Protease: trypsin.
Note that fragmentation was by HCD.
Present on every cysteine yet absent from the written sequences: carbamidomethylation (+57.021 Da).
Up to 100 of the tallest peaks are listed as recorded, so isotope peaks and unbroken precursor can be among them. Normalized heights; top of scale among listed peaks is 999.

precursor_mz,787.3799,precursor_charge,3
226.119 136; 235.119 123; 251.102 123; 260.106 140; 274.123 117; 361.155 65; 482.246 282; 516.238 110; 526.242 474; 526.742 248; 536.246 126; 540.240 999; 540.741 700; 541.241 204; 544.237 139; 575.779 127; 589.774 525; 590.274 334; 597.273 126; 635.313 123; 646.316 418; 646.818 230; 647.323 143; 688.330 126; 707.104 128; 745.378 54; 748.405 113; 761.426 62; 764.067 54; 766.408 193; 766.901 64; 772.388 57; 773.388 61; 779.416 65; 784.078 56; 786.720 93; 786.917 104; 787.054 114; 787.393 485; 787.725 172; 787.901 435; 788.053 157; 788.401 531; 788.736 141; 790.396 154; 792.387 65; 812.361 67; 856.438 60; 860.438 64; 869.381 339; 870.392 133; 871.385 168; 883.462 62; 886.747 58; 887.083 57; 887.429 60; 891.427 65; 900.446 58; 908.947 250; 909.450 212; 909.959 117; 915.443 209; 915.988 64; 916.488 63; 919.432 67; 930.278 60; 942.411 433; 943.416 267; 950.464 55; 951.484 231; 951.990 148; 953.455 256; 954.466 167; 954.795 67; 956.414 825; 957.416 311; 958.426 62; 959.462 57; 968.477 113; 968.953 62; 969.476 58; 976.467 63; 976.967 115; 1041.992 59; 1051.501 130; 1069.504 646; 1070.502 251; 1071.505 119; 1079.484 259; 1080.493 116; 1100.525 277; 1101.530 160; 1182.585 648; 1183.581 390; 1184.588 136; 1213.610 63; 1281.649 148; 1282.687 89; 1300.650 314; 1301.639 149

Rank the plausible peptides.
VCFHPTEAHVLLSGSQDGFMK 99%

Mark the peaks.
540.240 (b9++); 956.414 (y9+); 540.741 (b9++ M+1); 1182.585 (y11+); 1069.504 (y10+); 589.774 (b10++); 526.242 (y10-H2O++); 942.411 (b8+); 646.316 (b11++); 1183.581 (y11+ M+1); 869.381 (y8+); 590.274 (b10++ M+1); 957.416 (y9+ M+1); 482.246 (y4+); 943.416 (b8+ M+1); 1079.484 (b9+); 1070.502 (y10+ M+1); 908.947 (y17++); 526.742 (y10-H2O++ M+1); 646.818 (b11++ M+1); 909.450 (y17++ M+1); 541.241 (b9++ M+2); 871.385 (b7+); 1281.649 (y12+); 647.323 (b11++ M+2); 260.106 (b2+); 544.237 (b4+); 1184.588 (y11+ M+2); 870.392 (y8+ M+1); 1051.501 (y10-H2O+); 597.273 (y5+); 536.246 (PTEAH internal); 235.119 (HP internal); 635.313 (PTEAHV internal); 1071.505 (y10+ M+2); 909.959 (y17++ M+2); 1080.493 (b9+ M+1); 968.477 (y18-H2O++); 516.238 (a4+); 812.361 (y7+); 968.953 (y18-NH3++); 958.426 (y9+ M+2); 1041.992 (b19++); 900.446 (y17-NH3++); 959.462 (b18-H2O++); 745.378 (y14++)